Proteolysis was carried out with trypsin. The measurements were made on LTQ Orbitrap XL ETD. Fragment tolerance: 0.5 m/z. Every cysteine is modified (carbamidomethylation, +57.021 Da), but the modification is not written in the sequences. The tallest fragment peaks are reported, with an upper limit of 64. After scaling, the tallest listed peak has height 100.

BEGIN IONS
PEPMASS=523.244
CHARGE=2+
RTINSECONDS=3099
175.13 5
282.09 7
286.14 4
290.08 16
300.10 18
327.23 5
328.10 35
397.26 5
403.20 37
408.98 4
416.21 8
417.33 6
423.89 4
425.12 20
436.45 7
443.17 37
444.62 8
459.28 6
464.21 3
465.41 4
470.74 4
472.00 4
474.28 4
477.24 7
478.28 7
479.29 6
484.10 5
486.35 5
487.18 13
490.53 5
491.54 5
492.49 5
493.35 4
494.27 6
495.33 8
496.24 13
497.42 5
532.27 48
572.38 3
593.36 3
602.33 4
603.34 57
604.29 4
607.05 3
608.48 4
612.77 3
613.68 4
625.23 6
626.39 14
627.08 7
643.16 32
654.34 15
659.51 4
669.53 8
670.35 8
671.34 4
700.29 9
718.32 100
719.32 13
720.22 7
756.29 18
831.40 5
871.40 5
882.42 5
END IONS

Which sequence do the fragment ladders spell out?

Neutral precursor mass: 1044.473 Da, from m/z 523.244 at charge 2+.

y ions: C-terminus first, starting mass water plus a proton (19.018):
y1 175.13: +156.11 = R
y2 290.08: +114.95 = D
y3 403.20: +113.12 = L/I
y4 532.27: +129.07 = E
y5 603.34: +71.07 = A
y6 718.32: +114.98 = D
y7 831.40: +113.08 = L/I
Interval from the last y ion to the full peptide (MH+): 214.08 = a gap (could be D + V, or L/I + T, in either order)

Starting from a proton (1.007), the b series reads from the N-terminus:
b? 328.10: +327.09 = a stretch that the mass alone does not identify
b? 443.17: +115.07 = D
b? 643.16: +199.99 = a gap (could be A + E, or L/I + S, or T + V, in either order)
b? 756.29: +113.13 = L/I
MH+ less water exceeds the last b ion by 271.18, corresponding to a gap (could be D + R, in either order)

These steps get as far as [214.08]LDAELDR, leaving the gaps open. I and L are not distinguished.

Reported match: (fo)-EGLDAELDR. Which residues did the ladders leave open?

214.08 Da is (fo)-EG, whose residues add up to 214.059.
Total: 1044.472 Da calculated, 1044.473 Da from the precursor.

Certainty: 90%
What each peak is: 175.13 (y_1+ +R) | 290.08 (y_2+ +D) | 403.20 (y_3+ +L) | 532.27 (y_4+ +E) | 603.34 (y_5+ +A) | 718.32 (y_6+ +D) | 831.40 (y_7+ +L) | 416.21 (y_7++) | 444.62 (y_8++ +G) | 328.10 (b_3+ +(fo)-EGL) | 443.17 (b_4+ +D) | 643.16 (b_6+ +AE) | 756.29 (b_7+ +L) | 700.29 (y_6-H2O+) | 425.12 (b_4-H2O+) | 496.24 (b_5-H2O+) | 625.23 (b_6-H2O+) | 300.10 (a_3+) | 497.42 (b_5-H2O+ isotope) | 604.29 (y_5+ isotope) | 719.32 (y_6+ isotope)